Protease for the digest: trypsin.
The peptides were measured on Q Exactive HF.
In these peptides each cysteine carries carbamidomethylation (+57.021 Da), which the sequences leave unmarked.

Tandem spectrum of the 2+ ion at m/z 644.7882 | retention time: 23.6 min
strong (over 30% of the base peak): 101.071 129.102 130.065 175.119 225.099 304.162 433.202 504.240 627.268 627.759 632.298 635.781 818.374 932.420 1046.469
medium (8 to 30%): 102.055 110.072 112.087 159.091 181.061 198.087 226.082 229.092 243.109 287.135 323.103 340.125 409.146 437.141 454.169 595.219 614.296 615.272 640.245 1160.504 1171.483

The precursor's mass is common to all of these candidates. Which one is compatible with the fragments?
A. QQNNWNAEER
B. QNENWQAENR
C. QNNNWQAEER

The answer is QNNNWQAEER, option C. Matched b and y fragment ions: 5 for A, 4 for B and 10 for C.

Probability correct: 99%
Assigned peaks: {"a1": 101.07, "imm E": 102.06, "imm R-NH3": 112.09, "imm W": 159.09, "y1": 175.12, "b2-H2O": 225.10, "b2-NH3": 226.08, "internal NN": 229.09, "b2": 243.11, "y2-NH3": 287.14, "y2": 304.16, "b3-NH3": 340.13, "y3": 433.20, "b4-NH3": 454.17, "y4": 504.24, "y5-NH3": 615.27, "y5": 632.30, "precursor-H2O 2+": 635.78, "b5-NH3": 640.25, "y6": 818.37, "y7": 932.42, "y8": 1046.47, "y9": 1160.50}